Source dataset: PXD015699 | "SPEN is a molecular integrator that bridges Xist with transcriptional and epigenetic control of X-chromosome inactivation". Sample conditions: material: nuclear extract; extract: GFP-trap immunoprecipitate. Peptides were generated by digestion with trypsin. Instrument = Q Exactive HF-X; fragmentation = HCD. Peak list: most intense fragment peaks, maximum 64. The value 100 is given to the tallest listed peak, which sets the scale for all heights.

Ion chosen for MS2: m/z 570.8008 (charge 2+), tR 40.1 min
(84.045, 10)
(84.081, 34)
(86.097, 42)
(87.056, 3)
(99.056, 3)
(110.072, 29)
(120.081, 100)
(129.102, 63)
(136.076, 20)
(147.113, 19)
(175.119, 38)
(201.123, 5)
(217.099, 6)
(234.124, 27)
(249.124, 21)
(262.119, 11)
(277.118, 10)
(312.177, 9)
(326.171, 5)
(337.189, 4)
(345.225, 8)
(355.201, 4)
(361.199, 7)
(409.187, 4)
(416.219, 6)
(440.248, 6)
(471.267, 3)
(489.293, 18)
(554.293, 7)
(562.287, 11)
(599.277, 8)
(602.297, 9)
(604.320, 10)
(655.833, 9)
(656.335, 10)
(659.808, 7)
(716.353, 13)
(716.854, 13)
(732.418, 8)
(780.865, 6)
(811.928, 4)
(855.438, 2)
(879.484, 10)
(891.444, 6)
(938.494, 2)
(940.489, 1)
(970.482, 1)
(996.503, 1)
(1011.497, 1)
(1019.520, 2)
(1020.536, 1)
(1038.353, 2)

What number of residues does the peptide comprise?
A total of 8 residues.

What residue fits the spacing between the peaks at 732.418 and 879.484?
The peaks are 147.066 apart, matching phenylalanine (F) with residue mass 147.068.

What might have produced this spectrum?
* NFFKDWRK: 0.99

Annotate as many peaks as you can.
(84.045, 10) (?)
(84.081, 34) (immonium K-NH3)
(86.097, 42) (?)
(87.056, 3) (a1)
(99.056, 3) (?)
(110.072, 29) (?)
(120.081, 100) (immonium F)
(129.102, 63) (y1-H2O)
(136.076, 20) (?)
(147.113, 19) (y1)
(175.119, 38) (?)
(201.123, 5) (?)
(217.099, 6) (?)
(234.124, 27) (a2)
(249.124, 21) (?)
(262.119, 11) (b2)
(277.118, 10) (?)
(312.177, 9) (?)
(326.171, 5) (?)
(337.189, 4) (?)
(345.225, 8) (?)
(355.201, 4) (?)
(361.199, 7) (?)
(409.187, 4) (b3)
(416.219, 6) (?)
(440.248, 6) (y6++)
(471.267, 3) (?)
(489.293, 18) (y3)
(554.293, 7) (?)
(562.287, 11) (precursor-NH3++)
(599.277, 8) (?)
(602.297, 9) (?)
(604.320, 10) (y4)
(655.833, 9) (?)
(656.335, 10) (?)
(659.808, 7) (?)
(716.353, 13) (?)
(716.854, 13) (?)
(732.418, 8) (y5)
(780.865, 6) (?)
(811.928, 4) (?)
(855.438, 2) (?)
(879.484, 10) (y6)
(891.444, 6) (?)
(938.494, 2) (?)
(940.489, 1) (?)
(970.482, 1) (?)
(996.503, 1) (?)
(1011.497, 1) (?)
(1019.520, 2) (?)
(1020.536, 1) (?)
(1038.353, 2) (?)

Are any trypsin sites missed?
Missed sites: 2, after K4 and R7.